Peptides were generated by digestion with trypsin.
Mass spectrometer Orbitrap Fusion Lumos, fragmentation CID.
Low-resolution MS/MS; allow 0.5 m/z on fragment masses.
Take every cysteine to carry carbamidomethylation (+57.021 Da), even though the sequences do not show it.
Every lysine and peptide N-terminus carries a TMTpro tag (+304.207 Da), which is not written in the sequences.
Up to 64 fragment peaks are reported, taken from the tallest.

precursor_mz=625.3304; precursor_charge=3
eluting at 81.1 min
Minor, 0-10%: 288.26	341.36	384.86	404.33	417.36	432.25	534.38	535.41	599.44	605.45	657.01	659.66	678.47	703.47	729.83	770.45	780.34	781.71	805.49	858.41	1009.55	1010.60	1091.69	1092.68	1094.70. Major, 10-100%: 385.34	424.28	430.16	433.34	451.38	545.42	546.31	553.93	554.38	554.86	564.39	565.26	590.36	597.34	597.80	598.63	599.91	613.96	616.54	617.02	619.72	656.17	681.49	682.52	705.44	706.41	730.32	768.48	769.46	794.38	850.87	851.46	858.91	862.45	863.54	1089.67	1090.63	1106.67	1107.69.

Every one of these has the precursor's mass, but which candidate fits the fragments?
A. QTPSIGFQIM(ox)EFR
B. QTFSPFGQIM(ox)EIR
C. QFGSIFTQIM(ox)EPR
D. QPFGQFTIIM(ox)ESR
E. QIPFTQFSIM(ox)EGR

Candidate B. Tally of matched b and y ions: 4 for A, 13 for B, 2 for C, 4 for D and 3 for E.

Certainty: 0.99
Assigned peaks:
y2+ 288.26
y3+ 417.36
y4+ 564.39
y6+ 805.49
y7+ 862.45
y8+ 1009.55
y9+ 1106.67
y9++ 553.93
y10++ 597.80
b1+ 433.34
b2+ 534.38
b3+ 681.49
b3++ 341.36
b4+ 768.48
b7++ 535.41
b9++ 656.17
b12++ 850.87
b8-H2O++ 590.36
precursor-H2O+++ 619.72
y4+ isotope 565.26
b4+ isotope 769.46
y7+ isotope 863.54
y9+ isotope 1107.69